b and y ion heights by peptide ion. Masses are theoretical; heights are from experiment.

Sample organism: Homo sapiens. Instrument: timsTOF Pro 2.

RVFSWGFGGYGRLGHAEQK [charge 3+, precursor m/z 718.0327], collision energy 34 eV
[275.171] 61.04 = y2
[403.245] 28.56 = b3
[404.214] 58.01 = y3
[475.251] 35.06 = y4
[490.277] 43.73 = b4
[579.280] 27.27 = b10²⁺
[608.315] 78.81 = y11²⁺
[612.310] 27.71 = y5
[669.331] 100.00 = y6
[676.357] 29.86 = b5
[685.841] 27.71 = b12²⁺
[733.378] 46.31 = b6
[738.871] 42.85 = y14²⁺
[770.894] 27.27 = b14²⁺
[782.416] 35.50 = y7
[839.423] 58.89 = b15²⁺
[874.942] 23.80 = b16²⁺
[875.426] 52.39 = y16²⁺
[880.446] 31.59 = b7
[939.463] 64.50 = b17²⁺
[994.489] 66.65 = b9
[995.538] 22.95 = y9
[998.495] 35.94 = y18²⁺
[1003.493] 52.83 = b18²⁺
[1157.553] 22.51 = b10
[1272.644] 23.38 = y12

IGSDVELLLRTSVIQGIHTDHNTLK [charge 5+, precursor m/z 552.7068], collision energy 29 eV
[472.240] 69.63 = b5
[483.244] 100.00 = y8²⁺
[568.296] 60.11 = y10²⁺
[601.283] 27.86 = b6
[612.346] 62.65 = y5
[632.326] 75.29 = y11²⁺
[642.862] 98.10 = b12²⁺
[714.367] 85.45 = b7
[828.421] 74.71 = y7
[965.480] 43.04 = y8
[1284.716] 17.72 = b12

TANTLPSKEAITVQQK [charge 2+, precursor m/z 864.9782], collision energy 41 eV
[388.183] 77.54 = b4
[501.267] 71.44 = b5
[502.298] 64.31 = y4
[603.346] 100.00 = y5
[916.510] 83.69 = y8
[942.489] 73.49 = b9
[1228.690] 83.69 = y11
[1341.774] 90.82 = y12

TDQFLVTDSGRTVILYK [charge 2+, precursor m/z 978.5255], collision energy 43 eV
[423.260] 100.00 = y3
[536.344] 70.65 = y4
[605.293] 66.06 = b5
[635.413] 47.71 = y5
[704.361] 100.00 = b6
[920.436] 61.47 = b8
[949.583] 74.32 = y8
[1036.615] 63.28 = y9
[1252.690] 73.39 = y11
[1351.758] 39.45 = y12
[1464.842] 71.58 = y13
[1646.875] 81.64 = b15

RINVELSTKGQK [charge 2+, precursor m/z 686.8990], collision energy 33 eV
[275.171] 78.22 = y2
[332.193] 100.00 = y3
[612.346] 70.17 = b5
[648.367] 64.50 = y6
[725.430] 50.83 = b6
[913.510] 75.00 = b8
[1041.605] 76.61 = b9
[1098.627] 67.72 = b10
[1226.685] 8.06 = b11

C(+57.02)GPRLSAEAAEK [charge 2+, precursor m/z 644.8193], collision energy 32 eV
[547.272] 35.42 = y5
[618.309] 46.12 = y6
[705.341] 100.00 = y7
[742.366] 50.98 = b7
[818.425] 19.42 = y8
[871.409] 26.22 = b8
[942.446] 44.65 = b9
[974.527] 28.64 = y9
[1013.483] 20.39 = b10
[1142.526] 41.75 = b11

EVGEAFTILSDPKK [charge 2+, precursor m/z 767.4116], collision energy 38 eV
[229.118] 69.48 = b2
[286.140] 44.80 = b3
[372.261] 53.91 = y3
[415.182] 48.71 = b4
[486.219] 86.38 = b5
[487.287] 92.87 = y4
[574.320] 59.08 = y5
[633.288] 100.00 = b6
[687.404] 35.06 = y6
[734.336] 15.59 = b7
[800.488] 40.26 = y7
[847.420] 49.34 = b8
[901.535] 95.46 = y8
[960.504] 44.17 = b9
[1048.604] 59.08 = y9
[1119.641] 45.46 = y10
[1162.563] 41.55 = b11
[1248.683] 12.99 = y11
[1305.705] 33.76 = y12

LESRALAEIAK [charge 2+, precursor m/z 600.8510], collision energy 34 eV
[218.150] 12.93 = y2
[243.134] 5.38 = b2
[330.166] 4.50 = b3
[331.234] 13.13 = y3
[460.277] 4.21 = y4
[486.267] 7.29 = b4
[531.314] 4.38 = y5
[557.304] 5.67 = b5
[644.398] 3.50 = y6
[670.388] 17.18 = b6
[715.435] 6.67 = y7
[741.425] 18.92 = b7
[870.468] 100.00 = b8
[958.568] 3.12 = y9
[983.552] 30.98 = b9
[1054.589] 31.93 = b10
[1087.611] 3.46 = y10

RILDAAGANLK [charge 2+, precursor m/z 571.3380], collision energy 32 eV
[260.197] 62.45 = y2
[374.240] 34.64 = y3
[445.277] 65.87 = y4
[498.303] 58.54 = b4
[502.298] 57.08 = y5
[569.341] 48.78 = b5
[573.336] 73.68 = y6
[640.378] 39.01 = b6
[644.373] 43.90 = y7
[697.399] 65.87 = b7
[768.436] 100.00 = b8
[872.484] 48.29 = y9
[882.479] 69.29 = b9
[985.568] 10.73 = y10
[995.563] 55.62 = b10

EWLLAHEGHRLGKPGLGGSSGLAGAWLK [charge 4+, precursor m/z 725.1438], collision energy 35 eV
[260.197] 95.51 = y2
[316.129] 94.04 = b2
[429.213] 100.00 = b3
[446.276] 61.18 = y3
[517.313] 46.26 = y4
[542.297] 78.37 = b4
[574.335] 76.86 = y5
[613.334] 46.26 = b5
[637.349] 51.51 = y14²⁺
[645.372] 51.51 = y6
[685.875] 67.92 = y15²⁺
[750.393] 72.41 = b6
[758.456] 70.90 = y7
[764.413] 60.45 = b13²⁺
[778.433] 60.45 = y17²⁺
[815.477] 39.55 = y8
[841.450] 100.00 = b15²⁺
[879.436] 64.94 = b7
[902.509] 61.18 = y9
[926.502] 76.12 = b17²⁺
[955.013] 8.21 = b18²⁺
[981.555] 75.39 = y20²⁺
[989.541] 73.88 = y10
[998.529] 48.51 = b19²⁺
[1010.066] 33.59 = y21²⁺
[1046.563] 58.20 = y11
[1070.556] 98.49 = b21²⁺
[1103.584] 55.22 = y12
[1127.098] 73.88 = b22²⁺
[1143.117] 77.59 = y23²⁺
[1191.127] 79.10 = b24²⁺
[1216.668] 34.33 = y13
[1226.646] 98.49 = b25²⁺
[1370.743] 38.06 = y15

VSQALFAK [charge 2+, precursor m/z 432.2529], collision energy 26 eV
[365.218] 34.30 = y3
[478.302] 20.25 = y4
[549.340] 44.63 = y5
[677.398] 63.23 = y6
[764.430] 100.00 = y7